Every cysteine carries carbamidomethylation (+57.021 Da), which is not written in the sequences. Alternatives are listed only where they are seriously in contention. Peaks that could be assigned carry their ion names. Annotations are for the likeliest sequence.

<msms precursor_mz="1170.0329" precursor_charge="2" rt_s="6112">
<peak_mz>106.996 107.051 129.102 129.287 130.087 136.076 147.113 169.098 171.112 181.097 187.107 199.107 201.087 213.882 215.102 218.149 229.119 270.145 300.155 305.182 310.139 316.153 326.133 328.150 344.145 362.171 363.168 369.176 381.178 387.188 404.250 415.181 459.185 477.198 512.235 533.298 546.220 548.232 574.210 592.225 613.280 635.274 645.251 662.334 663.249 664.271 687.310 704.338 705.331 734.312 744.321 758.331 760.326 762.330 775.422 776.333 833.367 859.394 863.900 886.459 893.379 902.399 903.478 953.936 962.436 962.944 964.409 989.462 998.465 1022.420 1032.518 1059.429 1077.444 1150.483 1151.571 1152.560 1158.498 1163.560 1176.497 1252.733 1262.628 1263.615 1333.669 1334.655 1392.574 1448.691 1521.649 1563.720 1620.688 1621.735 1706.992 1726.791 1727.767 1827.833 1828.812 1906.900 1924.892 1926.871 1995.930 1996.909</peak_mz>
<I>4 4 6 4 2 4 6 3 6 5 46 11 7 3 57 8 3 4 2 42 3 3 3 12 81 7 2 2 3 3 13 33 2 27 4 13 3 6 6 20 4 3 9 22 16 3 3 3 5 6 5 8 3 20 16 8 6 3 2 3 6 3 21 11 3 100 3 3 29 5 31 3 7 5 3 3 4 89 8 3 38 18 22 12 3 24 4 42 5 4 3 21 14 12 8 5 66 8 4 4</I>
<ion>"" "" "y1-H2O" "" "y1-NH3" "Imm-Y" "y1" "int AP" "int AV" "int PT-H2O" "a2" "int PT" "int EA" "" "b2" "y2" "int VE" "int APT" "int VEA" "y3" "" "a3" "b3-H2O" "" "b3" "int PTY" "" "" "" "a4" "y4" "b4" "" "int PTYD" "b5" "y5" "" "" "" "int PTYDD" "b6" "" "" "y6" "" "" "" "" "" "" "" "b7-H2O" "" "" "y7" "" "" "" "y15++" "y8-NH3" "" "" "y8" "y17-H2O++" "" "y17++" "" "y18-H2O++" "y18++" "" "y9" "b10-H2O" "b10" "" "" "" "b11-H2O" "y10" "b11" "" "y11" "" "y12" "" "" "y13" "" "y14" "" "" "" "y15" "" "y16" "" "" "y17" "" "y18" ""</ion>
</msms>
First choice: DVEAPTYDDAVMEQIEEVSAK - 0.99
Mods: none
Formula: C99H155N23O40S
Theoretical neutral mass: 2338.0522 Da
Precursor error: -0.4 ppm
Matched intensity: 79%
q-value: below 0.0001
Residues whose order the peaks leave open: D1-V2

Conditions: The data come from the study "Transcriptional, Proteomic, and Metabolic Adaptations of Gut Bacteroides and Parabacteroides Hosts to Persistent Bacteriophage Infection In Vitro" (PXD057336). The protease used was trypsin. Spectra from Orbitrap Exploris 480, fragmentation method HCD.